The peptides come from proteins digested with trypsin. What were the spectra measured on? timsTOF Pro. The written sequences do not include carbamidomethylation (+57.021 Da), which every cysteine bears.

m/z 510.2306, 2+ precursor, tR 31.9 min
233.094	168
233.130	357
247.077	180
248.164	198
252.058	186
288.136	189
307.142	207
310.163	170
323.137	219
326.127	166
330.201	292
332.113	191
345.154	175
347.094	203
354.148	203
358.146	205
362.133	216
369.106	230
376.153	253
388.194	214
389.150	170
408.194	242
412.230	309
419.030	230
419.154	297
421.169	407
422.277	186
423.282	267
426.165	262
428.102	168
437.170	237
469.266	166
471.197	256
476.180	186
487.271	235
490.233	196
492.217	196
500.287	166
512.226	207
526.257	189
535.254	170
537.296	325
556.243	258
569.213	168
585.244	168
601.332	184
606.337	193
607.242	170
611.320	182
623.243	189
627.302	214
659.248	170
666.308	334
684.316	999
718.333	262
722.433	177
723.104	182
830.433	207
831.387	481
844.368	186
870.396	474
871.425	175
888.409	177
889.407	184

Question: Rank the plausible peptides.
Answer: MGFGTDYTK (very strong, 99%)

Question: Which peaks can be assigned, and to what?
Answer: y6 at 684.316, y7 at 831.387, y8-H2O at 870.396, FGTD internal at 421.169, y6-H2O at 666.308, GTDY internal at 437.170, y5 at 627.302, y2 at 248.164, y4 at 526.257, y8 isotope at 889.407, y8 at 888.409